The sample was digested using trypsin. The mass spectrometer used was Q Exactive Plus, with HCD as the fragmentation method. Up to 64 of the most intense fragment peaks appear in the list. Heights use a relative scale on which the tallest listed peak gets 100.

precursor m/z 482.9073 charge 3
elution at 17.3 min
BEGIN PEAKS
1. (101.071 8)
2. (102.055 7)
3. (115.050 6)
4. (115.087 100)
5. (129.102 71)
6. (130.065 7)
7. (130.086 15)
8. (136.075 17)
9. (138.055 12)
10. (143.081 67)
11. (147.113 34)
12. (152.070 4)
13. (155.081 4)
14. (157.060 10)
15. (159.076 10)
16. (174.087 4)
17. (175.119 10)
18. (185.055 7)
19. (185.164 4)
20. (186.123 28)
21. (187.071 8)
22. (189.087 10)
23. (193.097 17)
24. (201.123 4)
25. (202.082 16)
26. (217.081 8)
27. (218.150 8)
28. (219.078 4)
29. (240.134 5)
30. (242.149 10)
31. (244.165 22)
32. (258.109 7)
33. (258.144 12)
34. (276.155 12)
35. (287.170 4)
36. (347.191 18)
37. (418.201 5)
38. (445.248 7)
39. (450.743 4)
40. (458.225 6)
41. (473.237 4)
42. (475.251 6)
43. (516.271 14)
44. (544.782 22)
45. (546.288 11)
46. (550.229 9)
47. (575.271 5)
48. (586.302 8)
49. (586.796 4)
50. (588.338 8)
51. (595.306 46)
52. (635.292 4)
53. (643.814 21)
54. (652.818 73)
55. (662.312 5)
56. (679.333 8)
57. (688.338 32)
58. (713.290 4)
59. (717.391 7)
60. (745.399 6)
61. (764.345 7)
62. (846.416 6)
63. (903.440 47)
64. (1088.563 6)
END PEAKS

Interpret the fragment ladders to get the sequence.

The precursor at m/z 482.9073 with charge 3+ has a neutral mass of 1445.700 Da.

y series read C-terminus first; origin at water plus a proton (19.018):
y1 147.113: +128.095 = K
y2 276.155: +129.042 = E
y3 347.191: +71.036 = A
y4 475.251: +128.060 = Q
y5 588.338: +113.087 = L/I
y7 846.416: +258.078 = a gap consistent with E + E
y8 903.440: +57.024 = G
y10 1088.563: +185.123 = a gap consistent with G + K
Final y -> MH+: 358.14 = a stretch of undetermined residues

b-ion ladder, read starting at the N-terminus, from a single proton (1.007):
b2 143.081: +142.074 = a gap consistent with A + A
b3 258.109: +115.028 = D

Across the two ladders, b 258.109 to the complement of y 1088.563: 101.04 = T

So far the sequence reads <142.074>DT<185.123>G<258.078>LQAEK, with masses in place of the unread parts. L stands for leucine or isoleucine, which have the same mass.

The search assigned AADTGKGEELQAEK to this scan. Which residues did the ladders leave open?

The gap of 142.074 is AA, calculated 142.074.
The gap of 185.123 is GK, calculated 185.116.
The gap of 258.078 is EE, calculated 258.085.
Its calculated mass is 1445.700 Da, and the precursor gives 1445.700.

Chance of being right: 0.99
Annotation: 147.11 [y1] | 276.16 [y2] | 347.19 [y3] | 475.25 [y4] | 588.34 [y5] | 846.42 [y7] | 903.44 [y8] | 516.27 [y9(2+)] | 1088.56 [y10] | 544.78 [y10(2+)] | 595.31 [y11(2+)] | 652.82 [y12(2+)] | 688.34 [y13(2+)] | 143.08 [b2] | 258.11 [b3] | 129.10 [y1-H2O] | 130.09 [y1-NH3] | 258.14 [y2-H2O] | 458.23 [y4-NH3] | 586.30 [y11-H2O(2+)] | 586.80 [y11-NH3(2+)] | 643.81 [y12-H2O(2+)] | 679.33 [y13-H2O(2+)] | 115.09 [a2] | 159.08 [int TG] | 186.12 [int GK] | 187.07 [int AD] | 189.09 [int DT-CO] | 217.08 [int DT] | 242.15 [int LQ] | 287.17 [int TGK] | 101.07 [imm Q] | 102.06 [imm E]